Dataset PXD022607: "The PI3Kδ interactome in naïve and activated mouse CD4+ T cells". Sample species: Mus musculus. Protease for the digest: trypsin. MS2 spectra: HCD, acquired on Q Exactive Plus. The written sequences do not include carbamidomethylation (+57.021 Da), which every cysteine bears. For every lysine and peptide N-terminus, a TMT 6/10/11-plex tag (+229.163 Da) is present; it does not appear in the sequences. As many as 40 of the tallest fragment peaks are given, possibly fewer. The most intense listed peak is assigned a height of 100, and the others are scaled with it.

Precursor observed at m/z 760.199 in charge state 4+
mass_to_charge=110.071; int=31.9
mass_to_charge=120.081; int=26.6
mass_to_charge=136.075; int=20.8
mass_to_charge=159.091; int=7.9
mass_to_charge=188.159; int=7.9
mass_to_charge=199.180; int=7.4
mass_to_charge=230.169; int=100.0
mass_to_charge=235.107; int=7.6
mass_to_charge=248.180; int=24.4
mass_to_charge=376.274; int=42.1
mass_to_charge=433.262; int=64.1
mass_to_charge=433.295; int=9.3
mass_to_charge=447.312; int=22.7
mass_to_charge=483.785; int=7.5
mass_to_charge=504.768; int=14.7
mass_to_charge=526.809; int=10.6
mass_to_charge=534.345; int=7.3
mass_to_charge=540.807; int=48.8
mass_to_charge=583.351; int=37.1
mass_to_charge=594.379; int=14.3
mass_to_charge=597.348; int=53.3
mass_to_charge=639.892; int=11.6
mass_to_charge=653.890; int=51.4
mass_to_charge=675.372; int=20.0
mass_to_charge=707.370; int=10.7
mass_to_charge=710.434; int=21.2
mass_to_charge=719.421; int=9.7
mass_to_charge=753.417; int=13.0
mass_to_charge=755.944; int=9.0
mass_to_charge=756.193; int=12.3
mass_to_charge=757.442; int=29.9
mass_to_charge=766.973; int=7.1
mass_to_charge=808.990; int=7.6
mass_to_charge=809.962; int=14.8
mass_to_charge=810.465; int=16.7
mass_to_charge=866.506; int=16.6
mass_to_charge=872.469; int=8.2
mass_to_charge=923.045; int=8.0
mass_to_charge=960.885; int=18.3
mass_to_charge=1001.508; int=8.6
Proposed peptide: YKDTNLLILFKEDYFAK
ID confidence: 99%
Mods: only the fixed ones | Formula: C134[13C]16H233N25[15N]4O36 | Calculated mass: 3036.7711 Da | Intensity explained: 72% | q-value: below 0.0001 | Protein match: Lupus La protein homolog (Ssb, P32067) | Observed mass: 3036.767 Da | Order taken from the database: Y1-D3, F10-K11
Marked peaks: {"120.081": "Imm-F", "136.075": "Imm-Y", "230.169": "cleaved tag", "376.274": "y1", "433.262": "b3++", "447.312": "y2", "483.785": "b4++", "540.807": "b5++", "594.379": "y3", "597.348": "b6++", "653.890": "b7++", "710.434": "b8++", "753.417": "y8++", "755.944": "p-NH3++++", "756.193": "p-NH3++++ M+1", "757.442": "y4", "766.973": "b9++", "809.962": "y9++", "810.465": "y9++ M+1", "866.506": "y10++", "872.469": "y5", "923.045": "y11++", "1001.508": "y6"}